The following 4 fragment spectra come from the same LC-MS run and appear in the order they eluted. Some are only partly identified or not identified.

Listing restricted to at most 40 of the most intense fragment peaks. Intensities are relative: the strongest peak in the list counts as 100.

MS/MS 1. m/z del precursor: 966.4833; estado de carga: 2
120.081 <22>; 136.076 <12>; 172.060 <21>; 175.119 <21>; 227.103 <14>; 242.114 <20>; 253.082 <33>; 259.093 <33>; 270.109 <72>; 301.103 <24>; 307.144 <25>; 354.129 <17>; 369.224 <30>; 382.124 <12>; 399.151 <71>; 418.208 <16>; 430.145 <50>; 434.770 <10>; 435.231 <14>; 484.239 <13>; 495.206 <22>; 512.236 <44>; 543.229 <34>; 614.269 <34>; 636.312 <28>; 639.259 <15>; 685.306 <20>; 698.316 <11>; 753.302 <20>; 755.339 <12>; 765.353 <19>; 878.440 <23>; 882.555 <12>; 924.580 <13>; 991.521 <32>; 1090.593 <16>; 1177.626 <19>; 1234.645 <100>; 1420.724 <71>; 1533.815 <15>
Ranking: {"(+57.02)-DPELWGSVLLESNPYR": "moderate, 65%", "D(+57.02)PELWGSVLLESNPYR": "very low, 5%"}
Too few site-determining ions to place the modification firmly.
Interpreted peaks (first sequence):
immonium Y 136.076
y1 175.119
int PE 227.103
a2 242.114
b2 270.109
b3 399.151
y3-NH3 418.208
y3 435.231
a4 484.239
b4 512.236
y5 636.312
b5 698.316
b6 755.339
y6 765.353
y7 878.440
y8 991.521
y9 1090.593
y10 1177.626
y11 1234.645
y12 1420.724
y13 1533.815

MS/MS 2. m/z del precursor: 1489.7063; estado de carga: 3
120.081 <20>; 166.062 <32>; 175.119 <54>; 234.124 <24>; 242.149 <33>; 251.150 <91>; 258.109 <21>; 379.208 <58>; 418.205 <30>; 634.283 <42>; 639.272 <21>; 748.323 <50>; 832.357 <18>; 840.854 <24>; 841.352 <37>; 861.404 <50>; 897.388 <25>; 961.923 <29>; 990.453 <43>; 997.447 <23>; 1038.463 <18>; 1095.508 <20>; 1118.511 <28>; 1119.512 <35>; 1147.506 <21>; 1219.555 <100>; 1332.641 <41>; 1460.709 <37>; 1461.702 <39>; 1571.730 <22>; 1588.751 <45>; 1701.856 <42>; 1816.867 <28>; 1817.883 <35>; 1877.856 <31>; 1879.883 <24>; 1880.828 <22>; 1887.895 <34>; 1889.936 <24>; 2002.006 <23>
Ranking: {"IHQMEENQHSTSEELQATLQELADLQQITQELNSENER at M+3": "low, 50%", "IHQMEENQHSTSEELQ(+0.98)ATLQELADLQQITQELNSENER at M+2": "low, 40%"}
A deamidated peptide is hard to tell from a heavier isotope of the unmodified one.
Species: Homo sapiens
Interpreted peaks (first sequence):
y1 175.119
int LQ 242.149
b2 251.150
int QE 258.109
b3 379.208
y3 418.205
y5 634.283
y6 748.323
b14++ 840.854
b14++ isotope 841.352
y7 861.404
b15++ 897.388
y8 990.453
b18-H2O++ 1038.463
b19-NH3++ 1095.508
y9 1118.511
y9 isotope 1119.512
b9 1147.506
y10 1219.555
y11 1332.641
y12 1460.709
y12 isotope 1461.702
y13-NH3 1571.730
y13 1588.751
y14 1701.856
y15 1816.867
y15 isotope 1817.883
y16 1887.895

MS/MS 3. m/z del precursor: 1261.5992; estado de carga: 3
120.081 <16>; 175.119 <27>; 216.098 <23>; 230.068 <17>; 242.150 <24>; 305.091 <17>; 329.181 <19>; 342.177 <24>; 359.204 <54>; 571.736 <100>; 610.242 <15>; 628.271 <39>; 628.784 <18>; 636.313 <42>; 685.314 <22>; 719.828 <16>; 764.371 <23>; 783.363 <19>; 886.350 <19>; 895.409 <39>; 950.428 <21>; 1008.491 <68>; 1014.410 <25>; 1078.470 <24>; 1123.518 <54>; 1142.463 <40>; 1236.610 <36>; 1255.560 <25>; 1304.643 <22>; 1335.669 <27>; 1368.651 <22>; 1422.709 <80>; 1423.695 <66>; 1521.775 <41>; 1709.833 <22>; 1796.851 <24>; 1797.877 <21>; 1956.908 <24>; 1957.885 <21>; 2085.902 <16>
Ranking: {"M(+15.99)TSHHFEGAQILSQLQC(+57.02)SGMVSVLDLMQGGYPSR at M+2": "high, 95%"}
Explained intensity: 84%
Bond coverage: 20 of 33
Species: Homo sapiens
Interpreted peaks:
immonium F 120.081
y1 175.119
int SQ 216.098
int QI 242.150
int C(+57.02)SG 305.091
int LSQ 329.181
y3-NH3 342.177
y3 359.204
b10++ 571.736
b5 610.242
b11++ 628.271
y6 636.313
b13-NH3++ 719.828
y7 764.371
b14-H2O++ 783.363
b7 886.350
y8 895.409
y9 1008.491
b9 1014.410
b10-CH4SO 1078.470
y10 1123.518
b10 1142.463
y11 1236.610
b11 1255.560
b12-CH4SO 1304.643
y12 1335.669
b12 1368.651
y13 1422.709
y14 1521.775
y16 1709.833
y17 1796.851
y18 1956.908

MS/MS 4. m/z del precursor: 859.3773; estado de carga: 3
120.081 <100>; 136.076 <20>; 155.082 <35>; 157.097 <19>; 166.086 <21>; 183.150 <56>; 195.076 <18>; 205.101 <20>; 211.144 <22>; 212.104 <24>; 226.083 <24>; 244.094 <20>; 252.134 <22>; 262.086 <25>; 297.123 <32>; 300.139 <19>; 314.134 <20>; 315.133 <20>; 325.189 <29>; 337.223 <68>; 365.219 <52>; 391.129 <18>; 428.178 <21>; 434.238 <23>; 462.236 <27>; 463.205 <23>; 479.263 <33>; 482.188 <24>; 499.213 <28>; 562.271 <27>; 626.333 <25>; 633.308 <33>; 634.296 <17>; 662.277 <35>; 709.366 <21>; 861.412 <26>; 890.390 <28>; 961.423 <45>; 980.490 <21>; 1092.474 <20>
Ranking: {"NPTDAYLDAMM(+15.99)NEAPGPINFTMF": "moderate, 75%", "NPTDAYLDAM(+15.99)MNEAPGPINFTMF": "very low, 5%", "NPTDAYLDAMMNEAPGPINFTM(+15.99)F": "very low, 5%"}
Too few site-determining ions to place the modification firmly.
Species: Homo sapiens
Interpreted peaks (first sequence):
immonium F 120.081
immonium Y 136.076
y1 166.086
b2-NH3 195.076
b2 212.104
int PGP 252.134
y2 297.123
int PTD 314.134
int NEA 315.133
int PIN 325.189
int PGPI 365.219
int M(+15.99)NE 391.129
b4 428.178
int PGPIN 479.263
b5-NH3 482.188
b5 499.213
int PGPINF 626.333
b6 662.277
b8 890.390
b9 961.423
b10 1092.474

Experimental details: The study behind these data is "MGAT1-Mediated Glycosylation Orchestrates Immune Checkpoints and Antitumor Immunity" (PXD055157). Sampled organism(s): Homo sapiens. The study examines how the glycosyltransferase MGAT1 controls CD73 glycosylation, dimerization and membrane translocation, driving immune evasion in triple-negative breast cancer. For the proteomics, Flag-tagged MGAT1 and its binding partners were immunopurified from MDA-MB-468 cells, with wild-type cells as the control, and identified by LC-MS/MS. NP-40 lysis, anti-Flag M2 immunopurification, 3×Flag peptide elution, on-bead LysC/trypsin digestion, HLB desalting; Evosep LC on CSH C18 column, Q Exactive Plus DDA (top 20, HCD). Recorded for this sample: strain: MDA-MB-468; material: cell lysate; extract: anti-Flag immunopurification, on-bead digest. The digesting enzyme was trypsin. Mass spectrometer: Q Exactive Plus. Fragmentation method: HCD.